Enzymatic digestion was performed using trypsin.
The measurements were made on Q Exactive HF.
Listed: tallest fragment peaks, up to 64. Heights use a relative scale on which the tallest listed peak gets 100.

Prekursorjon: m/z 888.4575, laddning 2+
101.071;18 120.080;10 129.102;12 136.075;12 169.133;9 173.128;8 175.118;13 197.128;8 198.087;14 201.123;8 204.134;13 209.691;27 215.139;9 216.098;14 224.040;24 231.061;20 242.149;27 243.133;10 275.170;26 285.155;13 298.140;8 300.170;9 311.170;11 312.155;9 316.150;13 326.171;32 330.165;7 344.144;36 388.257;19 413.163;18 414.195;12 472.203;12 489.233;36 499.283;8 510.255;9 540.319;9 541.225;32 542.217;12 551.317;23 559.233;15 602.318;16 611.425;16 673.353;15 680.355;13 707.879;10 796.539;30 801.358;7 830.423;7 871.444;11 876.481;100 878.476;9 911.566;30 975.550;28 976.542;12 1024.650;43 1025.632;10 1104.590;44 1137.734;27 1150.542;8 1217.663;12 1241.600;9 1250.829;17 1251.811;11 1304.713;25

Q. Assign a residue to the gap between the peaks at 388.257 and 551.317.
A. Spacing 163.060 -> tyrosine (Y), residue mass 163.063.

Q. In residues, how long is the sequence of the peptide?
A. 16 residues.

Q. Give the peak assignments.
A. 204.134 y2 +GK, 275.170 y3 +A, 388.257 y4 +I, 551.317 y5 +Y, 680.355 y6 +E, 876.481 y8 +PV, 975.550 y9 +V, 1104.590 y10 +E, 1217.663 y11 +I, 1304.713 y12 +S, 231.061 b2 +DD, 344.144 b3 +I, 472.203 b4 +Q, 559.233 b5 +S, 801.358 b7 +IE, 129.102 y1-H2O, 707.879 y13-H2O²⁺, 541.225 b5-H2O, 542.217 b5-NH3, 316.150 a3, 169.133 internal VP-CO, 173.128 internal SI-CO, 197.128 internal VP, 198.087 internal QS-H2O, 201.123 internal SI, 215.139 internal IE-CO, 216.098 internal QS, 242.149 internal IQ, 243.133 internal IE, 312.155 internal SIE-H2O, 326.171 internal EVP, 330.165 internal SIE, 489.233 internal PVEY, 602.318 internal PVEYI, 673.353 internal PVEYIA, 101.071 imm(Q), 136.075 imm(Y)

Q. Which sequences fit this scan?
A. DDIQSIEVPVEYIAGK
Confidence: very high, 99%
Competing matches: none

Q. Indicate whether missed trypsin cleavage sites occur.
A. Missed cleavages: none.